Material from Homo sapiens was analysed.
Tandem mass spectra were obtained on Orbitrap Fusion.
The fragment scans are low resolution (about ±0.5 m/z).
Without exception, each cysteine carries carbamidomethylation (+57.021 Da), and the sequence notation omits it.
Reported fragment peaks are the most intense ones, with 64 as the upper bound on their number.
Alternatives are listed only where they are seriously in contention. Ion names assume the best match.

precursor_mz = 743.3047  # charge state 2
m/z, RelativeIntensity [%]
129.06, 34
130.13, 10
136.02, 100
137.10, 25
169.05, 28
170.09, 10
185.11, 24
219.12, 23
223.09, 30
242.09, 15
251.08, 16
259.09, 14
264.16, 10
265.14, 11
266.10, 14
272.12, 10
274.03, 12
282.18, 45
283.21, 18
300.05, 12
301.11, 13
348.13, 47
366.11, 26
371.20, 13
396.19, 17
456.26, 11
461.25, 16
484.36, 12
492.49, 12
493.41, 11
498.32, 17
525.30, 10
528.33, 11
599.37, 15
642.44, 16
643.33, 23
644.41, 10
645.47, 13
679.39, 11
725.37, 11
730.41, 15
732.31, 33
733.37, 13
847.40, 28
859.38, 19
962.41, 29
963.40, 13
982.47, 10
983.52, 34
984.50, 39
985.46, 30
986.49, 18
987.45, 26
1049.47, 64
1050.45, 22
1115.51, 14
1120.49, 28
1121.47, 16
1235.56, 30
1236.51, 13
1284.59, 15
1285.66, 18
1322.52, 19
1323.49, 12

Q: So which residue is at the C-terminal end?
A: R = arginine.

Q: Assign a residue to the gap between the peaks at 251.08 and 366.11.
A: Gap of 115.03 observed, consistent with residue mass 115.03 for aspartate (D).

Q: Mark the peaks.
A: [(185.11, "y1"), (282.18, "y2"), (498.32, "y4"), (645.47, "y5"), (732.31, "y6"), (847.40, "y7"), (962.41, "y8"), (1049.47, "y9"), (525.30, "y9^2"), (1120.49, "y10"), (1235.56, "y11"), (1322.52, "y12"), (251.08, "b2"), (366.11, "b3"), (264.16, "y2-H2O"), (265.14, "y2-NH3"), (348.13, "b3-H2O"), (223.09, "a2"), (733.37, "y6 13C"), (963.40, "y8 13C"), (1050.45, "y9 13C"), (1121.47, "y10 13C"), (1236.51, "y11 13C"), (1323.49, "y12 13C")]

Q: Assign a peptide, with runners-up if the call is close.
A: YSDASDDSFSEPR[+10.0083]
Estimated probability: 99%

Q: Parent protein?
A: CTP synthase 2 (CTPS2, Q9NRF8), residues 567 to 579.

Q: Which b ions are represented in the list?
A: b2 and b3.

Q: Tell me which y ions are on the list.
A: y1, y2, y4, y5, y6, y7, y8, y9, y10, y11 and y12.